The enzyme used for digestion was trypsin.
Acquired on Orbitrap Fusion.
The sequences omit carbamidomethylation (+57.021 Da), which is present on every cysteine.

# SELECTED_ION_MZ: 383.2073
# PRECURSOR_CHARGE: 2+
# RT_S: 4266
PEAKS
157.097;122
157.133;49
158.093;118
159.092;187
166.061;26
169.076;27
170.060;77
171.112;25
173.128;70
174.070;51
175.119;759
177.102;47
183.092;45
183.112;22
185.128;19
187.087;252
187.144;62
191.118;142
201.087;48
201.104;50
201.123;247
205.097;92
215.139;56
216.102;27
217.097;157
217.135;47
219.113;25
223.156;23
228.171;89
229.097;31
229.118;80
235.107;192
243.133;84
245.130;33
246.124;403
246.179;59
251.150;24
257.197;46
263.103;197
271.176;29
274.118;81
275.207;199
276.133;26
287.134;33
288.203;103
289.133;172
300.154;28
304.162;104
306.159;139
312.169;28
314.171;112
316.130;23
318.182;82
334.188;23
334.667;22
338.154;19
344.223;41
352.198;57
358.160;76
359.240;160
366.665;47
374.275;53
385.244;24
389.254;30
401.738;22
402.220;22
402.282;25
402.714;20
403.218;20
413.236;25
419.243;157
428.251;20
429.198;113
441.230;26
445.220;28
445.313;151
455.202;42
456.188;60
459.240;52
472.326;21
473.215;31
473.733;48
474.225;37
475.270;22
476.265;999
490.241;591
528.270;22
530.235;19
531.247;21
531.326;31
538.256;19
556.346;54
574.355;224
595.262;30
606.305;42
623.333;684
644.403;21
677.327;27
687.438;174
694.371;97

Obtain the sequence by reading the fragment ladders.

A neutral mass of 764.400 Da follows from the precursor at m/z 383.2073 with charge 2+.

y series, reading in from the C-terminus, initial value water plus a proton (19.018):
y1 175.119: +156.101 = R
y2 306.159: +131.040 = M
y3 419.243: +113.084 = L/I
y4 476.265: +57.022 = G
y5 623.333: +147.068 = F
y6 694.371: +71.038 = A
Beyond the last y ion, up to the whole peptide (MH+): 71.04 = A

The peptide assignment is AAFGLMR, for which the calculated mass is 764.400 Da. The masses do not tell L from I, so that choice is not read from the ladders.

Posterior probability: 99%
Ion assignments: 158.093 (y1-NH3), 175.119 (y1), 276.133 (int. AFG), 289.133 (y2-NH3), 306.159 (y2), 312.169 (y5++), 318.182 (int. FGL), 402.220 (y3-NH3), 419.243 (y3), 459.240 (y4-NH3), 476.265 (y4), 606.305 (y5-NH3), 623.333 (y5), 694.371 (y6)